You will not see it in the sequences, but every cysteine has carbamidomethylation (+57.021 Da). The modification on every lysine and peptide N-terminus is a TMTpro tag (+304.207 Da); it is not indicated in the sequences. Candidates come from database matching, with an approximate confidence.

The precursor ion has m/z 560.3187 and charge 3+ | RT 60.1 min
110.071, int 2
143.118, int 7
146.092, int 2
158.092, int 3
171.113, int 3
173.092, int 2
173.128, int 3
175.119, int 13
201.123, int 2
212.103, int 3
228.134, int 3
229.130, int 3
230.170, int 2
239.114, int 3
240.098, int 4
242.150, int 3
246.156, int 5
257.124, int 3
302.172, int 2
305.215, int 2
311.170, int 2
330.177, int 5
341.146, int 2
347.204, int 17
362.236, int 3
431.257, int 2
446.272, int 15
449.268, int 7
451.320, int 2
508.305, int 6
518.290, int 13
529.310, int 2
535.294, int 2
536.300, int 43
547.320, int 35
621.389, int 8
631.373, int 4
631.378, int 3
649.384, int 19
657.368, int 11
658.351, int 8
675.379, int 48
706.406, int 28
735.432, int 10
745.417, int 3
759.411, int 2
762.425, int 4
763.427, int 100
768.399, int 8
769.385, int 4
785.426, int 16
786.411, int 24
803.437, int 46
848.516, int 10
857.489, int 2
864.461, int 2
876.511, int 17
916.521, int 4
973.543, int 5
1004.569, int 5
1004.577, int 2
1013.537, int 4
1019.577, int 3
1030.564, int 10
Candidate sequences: {"GSSLGGLQQTVTAR": "very high"}
Modifications: only the fixed ones | Formula: C64[13C]7H124N20[15N]2O24 | Calculated mass: 1677.9334 Da | Precursor mass error: +0.5 ppm | Intensity explained: 92% | Bonds covered: 13 of 13 | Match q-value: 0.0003 | Neutral mass: 1677.934 Da | Stretches of unproven order: none
Fragment ions: b6 = 763.427, y6 = 675.379, y7 = 803.437, b3 = 536.300, y5 = 547.320, b5 = 706.406, y7-NH3 = 786.411, b4 = 649.384, y3 = 347.204, b7 = 876.511, y7-H2O = 785.426, y4 = 446.272, y1 = 175.119, b3-H2O = 518.290, y6-H2O = 657.368, y10 = 1030.564, a6 = 735.432, a7 = 848.516, y6-NH3 = 658.351, a4 = 621.389, int. LG-CO = 143.118, b2 = 449.268, a3 = 508.305, y2 = 246.156, b8 = 1004.569, y3-NH3 = 330.177, y9 = 973.543, y10-NH3 = 1013.537, b4-H2O = 631.373, y8 = 916.521, b1 = 362.236, int. LQ = 242.150, int. LGG = 228.134, int. QQ = 257.124, y1-NH3 = 158.092, int. LG = 171.113, y2-NH3 = 229.130, int. SL-CO = 173.128, b6-H2O = 745.417, int. SL = 201.123, int. TA = 173.092, b2-H2O = 431.257, whole tag = 305.215, y5-H2O = 529.310, int. TVT = 302.172

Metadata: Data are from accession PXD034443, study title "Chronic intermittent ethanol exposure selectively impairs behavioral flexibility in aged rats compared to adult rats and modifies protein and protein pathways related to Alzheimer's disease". The sample was obtained from Rattus norvegicus. enzyme=trypsin. MS instrument: Q Exactive HF.